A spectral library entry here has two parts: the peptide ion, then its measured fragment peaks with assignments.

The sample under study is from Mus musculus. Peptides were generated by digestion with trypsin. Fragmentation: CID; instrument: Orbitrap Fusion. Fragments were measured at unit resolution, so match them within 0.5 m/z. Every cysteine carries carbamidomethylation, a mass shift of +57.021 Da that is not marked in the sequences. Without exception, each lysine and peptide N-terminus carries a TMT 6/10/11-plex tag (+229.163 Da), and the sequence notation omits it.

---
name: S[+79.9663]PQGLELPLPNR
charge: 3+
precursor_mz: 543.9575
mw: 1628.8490
mz: [211.12, 298.81, 355.22, 382.91, 386.18, 387.44, 396.91, 419.31, 458.07, 460.27, 461.13, 461.86, 466.71, 468.72, 472.93, 474.36, 492.05, 494.56, 495.56, 497.58, 499.34, 500.48, 505.28, 509.32, 511.71, 516.83, 517.81, 519.10, 520.07, 521.17, 521.88, 524.84, 529.94, 532.39, 534.98, 535.80, 561.36, 566.18, 578.76, 579.62, 580.68, 584.51, 585.45, 596.39, 597.40, 608.98, 622.40, 623.21, 628.71, 661.32, 662.19, 662.87, 664.28, 679.42, 701.73, 709.42, 710.28, 792.38, 838.64, 920.72, 921.37, 922.46, 1034.54, 1035.69]
intensity: [19, 244, 50, 32, 137, 15, 137, 34, 18, 33, 300, 43, 18, 26, 42, 24, 21, 17, 31, 18, 35, 16, 25, 26, 22, 45, 706, 31, 27, 30, 38, 51, 20, 44, 19, 16, 16, 50, 24, 34, 25, 26, 17, 999, 174, 20, 62, 50, 123, 18, 18, 30, 17, 20, 19, 38, 45, 51, 35, 29, 231, 120, 54, 33]
label: [null, "y5++", "y6++", null, "y3", null, "b5++", null, null, null, "b6++", null, null, "b7-H3PO4++", null, null, null, null, null, null, "y4", "y4 isotope", null, null, null, null, "b7++", null, null, null, null, null, null, null, null, null, null, null, null, null, null, null, null, "y5", "y5 isotope", null, null, null, null, null, null, null, null, null, null, "y6", null, "b5", null, null, "b6", "b6 isotope", "b7", "b7 isotope"]
Posterior probability: 99%

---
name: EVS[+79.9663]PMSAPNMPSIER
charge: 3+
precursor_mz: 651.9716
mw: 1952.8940
mz: [304.12, 312.74, 323.39, 366.00, 376.29, 389.37, 391.20, 412.69, 421.55, 427.37, 448.15, 456.66, 461.82, 463.81, 470.60, 471.64, 472.33, 473.27, 497.16, 505.09, 506.17, 507.80, 527.48, 535.98, 551.24, 564.52, 595.64, 601.33, 602.31, 603.42, 609.96, 612.08, 613.41, 619.52, 625.52, 627.43, 628.41, 631.34, 632.40, 636.11, 640.68, 642.15, 646.04, 677.38, 684.42, 721.94, 726.39, 732.42, 735.45, 782.55, 814.40, 817.22, 853.44, 881.00, 913.51, 922.43, 923.63, 942.69, 943.46, 944.52, 972.19, 993.48, 1011.41, 1101.53]
intensity: [35, 62, 32, 63, 42, 216, 34, 55, 46, 203, 39, 81, 71, 69, 70, 29, 999, 58, 211, 31, 124, 268, 35, 31, 158, 33, 33, 236, 56, 41, 28, 66, 178, 372, 30, 100, 84, 38, 48, 58, 68, 35, 35, 277, 30, 34, 56, 58, 31, 60, 32, 32, 121, 28, 34, 101, 37, 31, 366, 123, 50, 164, 223, 29]
label: ["y2", null, null, null, null, null, null, null, null, "b5++", null, null, null, null, null, null, "y8++", null, "b7-H2O++", null, "b7++ or b8-H3PO4++", "y9++", null, null, "y10++", null, null, "y5", "y5 isotope", null, null, null, null, "p-H3PO4+++", null, null, null, null, null, null, null, null, null, null, null, null, null, "y6", null, null, null, null, "b5", null, "b7-H3PO4", "b6-H2O", "b6-H2O isotope", null, "y8", "y8 isotope", null, "b7-H2O", "b7", "y10"]
Posterior probability: 99%

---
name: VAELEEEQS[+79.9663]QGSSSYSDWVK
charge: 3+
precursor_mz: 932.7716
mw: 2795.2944
mz: [329.22, 376.39, 377.26, 475.31, 661.34, 678.27, 739.42, 741.80, 755.45, 756.31, 771.74, 776.46, 789.82, 799.46, 825.27, 859.26, 863.64, 884.23, 888.40, 891.91, 894.49, 899.47, 900.43, 901.48, 904.36, 908.59, 910.11, 911.81, 913.42, 920.36, 921.36, 922.46, 958.61, 1013.68, 1026.44, 1027.61, 1031.67, 1038.44, 1067.12, 1068.86, 1096.25, 1100.37, 1104.23, 1113.22, 1114.67, 1118.26, 1128.38, 1143.04, 1152.89, 1153.51, 1157.51, 1158.49, 1161.15, 1162.16, 1163.24, 1200.73, 1201.85, 1202.72, 1211.33, 1212.16, 1257.35, 1352.41, 1354.86, 1452.70]
intensity: [46, 515, 50, 214, 134, 68, 46, 53, 129, 97, 127, 84, 48, 114, 70, 54, 249, 69, 65, 50, 301, 56, 999, 91, 48, 63, 45, 112, 121, 87, 178, 62, 104, 61, 91, 45, 48, 68, 66, 45, 76, 91, 51, 309, 65, 48, 55, 49, 118, 77, 96, 60, 87, 547, 53, 109, 58, 115, 672, 168, 49, 49, 64, 50]
label: ["b1", "y1", "y1 isotope", "y2", "y3", null, null, null, "b11++", null, null, "y4", "b12-H2O++", null, null, null, "y5", null, null, null, null, null, null, null, null, null, null, null, null, null, null, null, "b15-H2O++", "y15++", "y6", "y6 isotope", null, null, null, null, null, null, null, null, null, null, null, null, "b18-H2O++ or b18-NH3++", null, "b8", "b8 isotope", null, null, null, "y8", "y8 isotope", null, "b19++", null, null, null, null, "b10"]
Posterior probability: 85%
Could also be: VAELEEEQSQGS[+79.9663]SSYSDWVK: 10%